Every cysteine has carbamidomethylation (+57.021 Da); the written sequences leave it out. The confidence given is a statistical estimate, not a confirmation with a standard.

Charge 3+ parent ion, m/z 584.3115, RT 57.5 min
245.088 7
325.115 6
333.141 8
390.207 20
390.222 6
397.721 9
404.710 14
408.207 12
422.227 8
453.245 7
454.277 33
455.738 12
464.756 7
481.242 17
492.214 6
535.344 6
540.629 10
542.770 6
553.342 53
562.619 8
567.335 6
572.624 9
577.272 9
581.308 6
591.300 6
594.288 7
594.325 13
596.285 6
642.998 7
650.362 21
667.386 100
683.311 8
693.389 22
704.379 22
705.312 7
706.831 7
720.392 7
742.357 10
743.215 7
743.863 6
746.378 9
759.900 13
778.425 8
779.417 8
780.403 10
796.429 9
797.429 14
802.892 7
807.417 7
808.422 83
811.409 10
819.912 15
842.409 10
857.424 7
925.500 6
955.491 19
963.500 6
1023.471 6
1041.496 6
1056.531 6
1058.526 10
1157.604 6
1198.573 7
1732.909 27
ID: LTEHIVDFENVGHLK - secure, 99%
Formula: C79H123N21O24
Precursor mass error: +4.4 ppm
Backbone bonds with an ion: 11 of 14
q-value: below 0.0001
Protein match: NAD(P)-binding domain-containing protein (Fjoh_3938, A5FCX2)
Position in protein: 44-58
Organism: Flavobacterium johnsoniae
Neutral mass: 1749.913 Da
Order taken from the database: L1-E3, G12-H13
Assigned peaks: 390.207 y7-NH3++ | 404.710 b7++ | 453.245 a4 | 454.277 y4 | 481.242 b4 | 542.770 b9++ | 553.342 y5 | 594.325 b5 | 650.362 y6-NH3 | 667.386 y6 | 693.389 b6 | 704.379 y12++ | 746.378 b13++ | 759.900 y13-H2O++ | 778.425 y7-H2O | 779.417 y7-NH3 | 796.429 y7 | 802.892 b14++ | 808.422 b7 | 925.500 y8-H2O | 955.491 b8 | 1041.496 y9-NH3 | 1058.526 y9 | 1157.604 y10 | 1198.573 b10

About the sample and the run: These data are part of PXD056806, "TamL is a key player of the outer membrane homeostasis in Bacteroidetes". Organism(s): Flavobacterium johnsoniae. Experimental condition: medium: CYE medium. Proteolytic enzyme: trypsin. The data come from timsTOF Pro.